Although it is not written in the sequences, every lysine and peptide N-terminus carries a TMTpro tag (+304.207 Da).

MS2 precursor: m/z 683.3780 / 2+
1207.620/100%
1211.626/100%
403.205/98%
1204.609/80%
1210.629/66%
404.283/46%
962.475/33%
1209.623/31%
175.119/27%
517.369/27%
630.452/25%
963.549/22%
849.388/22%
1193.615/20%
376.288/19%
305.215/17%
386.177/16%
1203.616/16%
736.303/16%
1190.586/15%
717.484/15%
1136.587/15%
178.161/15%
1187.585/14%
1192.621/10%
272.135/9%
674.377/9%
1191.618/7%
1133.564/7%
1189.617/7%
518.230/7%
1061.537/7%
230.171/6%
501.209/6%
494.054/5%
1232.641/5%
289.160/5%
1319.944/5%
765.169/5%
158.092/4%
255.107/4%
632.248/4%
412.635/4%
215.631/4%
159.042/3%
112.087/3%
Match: VILSMDNNR
Conf.: very high, 99%
Molecular formula: C51[13C]7H101N15[15N]2O18S
Theoretical neutral mass: 1364.7407 Da
Error: +0.6 ppm
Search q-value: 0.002
Neutral mass: 1364.741 Da
Fragment assignments: 112.087 -> immonium R-NH3 | 158.092 -> y1-NH3 | 175.119 -> y1 | 272.135 -> y2-NH3 | 289.160 -> y2 | 305.215 -> whole tag | 376.288 -> a1 | 386.177 -> y3-NH3 | 403.205 -> y3 | 404.283 -> b1 | 501.209 -> y4-NH3 | 517.369 -> b2 | 518.230 -> y4 | 630.452 -> b3 | 632.248 -> y5-NH3 | 674.377 -> parent-H2O²⁺ | 717.484 -> b4 | 736.303 -> y6 | 849.388 -> y7 | 962.475 -> y8 | 963.549 -> b6

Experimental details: The sample under study is from Homo sapiens. Sample details: strain: HAP1; material: cells; genotype: MTHFD1 K56R; extract: BFP pulldown. Digestion of the proteins employed trypsin. Measured on Orbitrap Fusion Lumos (HCD).